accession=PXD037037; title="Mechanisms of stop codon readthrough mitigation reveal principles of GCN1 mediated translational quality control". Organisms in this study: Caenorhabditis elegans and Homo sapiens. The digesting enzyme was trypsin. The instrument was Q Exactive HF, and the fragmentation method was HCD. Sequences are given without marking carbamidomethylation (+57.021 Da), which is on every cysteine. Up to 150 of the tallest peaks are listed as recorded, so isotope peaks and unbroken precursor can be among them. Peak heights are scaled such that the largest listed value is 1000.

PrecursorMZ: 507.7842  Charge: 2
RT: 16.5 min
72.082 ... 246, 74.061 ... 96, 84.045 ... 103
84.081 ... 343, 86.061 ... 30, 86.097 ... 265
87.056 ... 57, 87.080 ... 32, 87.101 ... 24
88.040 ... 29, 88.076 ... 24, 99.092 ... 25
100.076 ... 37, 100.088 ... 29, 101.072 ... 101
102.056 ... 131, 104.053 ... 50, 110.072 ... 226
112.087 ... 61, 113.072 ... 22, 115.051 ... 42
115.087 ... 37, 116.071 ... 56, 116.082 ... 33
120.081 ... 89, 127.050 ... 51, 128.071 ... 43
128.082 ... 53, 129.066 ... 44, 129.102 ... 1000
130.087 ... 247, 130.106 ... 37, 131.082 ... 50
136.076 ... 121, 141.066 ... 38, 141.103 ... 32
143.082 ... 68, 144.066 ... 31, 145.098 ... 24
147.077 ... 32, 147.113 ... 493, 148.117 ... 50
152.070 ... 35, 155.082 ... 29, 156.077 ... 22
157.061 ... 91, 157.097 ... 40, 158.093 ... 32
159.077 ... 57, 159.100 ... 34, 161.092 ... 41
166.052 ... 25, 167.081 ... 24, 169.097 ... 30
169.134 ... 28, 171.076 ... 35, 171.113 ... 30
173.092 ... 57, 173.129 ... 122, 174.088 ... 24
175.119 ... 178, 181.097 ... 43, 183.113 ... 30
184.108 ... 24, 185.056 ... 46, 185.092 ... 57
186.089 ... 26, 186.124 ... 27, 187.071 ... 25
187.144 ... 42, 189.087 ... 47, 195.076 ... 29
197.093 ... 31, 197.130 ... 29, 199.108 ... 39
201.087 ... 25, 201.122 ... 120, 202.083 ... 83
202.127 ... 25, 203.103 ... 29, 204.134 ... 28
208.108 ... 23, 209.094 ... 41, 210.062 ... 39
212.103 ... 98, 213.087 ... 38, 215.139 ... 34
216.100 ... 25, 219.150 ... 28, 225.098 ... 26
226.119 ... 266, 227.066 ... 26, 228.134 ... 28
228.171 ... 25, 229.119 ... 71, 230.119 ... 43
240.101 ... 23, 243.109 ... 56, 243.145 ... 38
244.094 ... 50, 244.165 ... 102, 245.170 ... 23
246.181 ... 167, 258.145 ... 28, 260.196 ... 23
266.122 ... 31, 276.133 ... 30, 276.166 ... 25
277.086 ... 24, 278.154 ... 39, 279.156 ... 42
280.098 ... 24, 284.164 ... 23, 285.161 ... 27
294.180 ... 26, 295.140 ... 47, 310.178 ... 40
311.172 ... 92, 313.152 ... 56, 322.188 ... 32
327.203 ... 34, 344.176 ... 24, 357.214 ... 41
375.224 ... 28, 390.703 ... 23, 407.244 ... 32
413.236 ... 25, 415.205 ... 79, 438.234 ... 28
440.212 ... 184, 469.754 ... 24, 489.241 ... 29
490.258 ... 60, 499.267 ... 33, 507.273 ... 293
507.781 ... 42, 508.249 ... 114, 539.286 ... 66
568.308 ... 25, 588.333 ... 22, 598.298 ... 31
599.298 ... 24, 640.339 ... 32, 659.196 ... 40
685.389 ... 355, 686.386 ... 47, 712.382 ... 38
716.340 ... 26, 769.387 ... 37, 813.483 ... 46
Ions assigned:
- imm. V, 72.082
- imm. E-H2O, 84.045
- imm. K-NH3, 84.081
- imm. N, 87.056
- imm. E, 102.056
- y1-H2O, 129.102
- y1-NH3, 130.087
- y1-H2O 13C, 130.106
- y1, 147.113
- y1 13C, 148.117
- a2, 174.088
- b2-NH3, 185.056
- b2, 202.083
- y2-H2O, 228.171
- y2, 246.181
- int(PNV), 311.172
- b3-NH3, 313.152
- y3-H2O, 357.214
- y3, 375.224
- y7++, 407.244
- int(PNVE), 440.212
- parent-NH3++, 499.267
- parent++, 507.781
- int(PNVEV), 539.286
- y5, 588.333
- b6, 640.339
- y6, 685.389
- y6 13C, 686.386
- b7, 769.387
- y7, 813.483
Peptide: SNKPNVEVK (0.99)
Modified residues: none
Elemental formula: C43H75N13O15
Calculated monoisotopic mass: 1013.5506 Da
Explained intensity: 41%
Cleavages seen: 6 of 8
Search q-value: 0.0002
Organism: Caenorhabditis elegans
Observed mass: 1013.554 Da
Residues the ladder does not order: S1-N2, N5-V6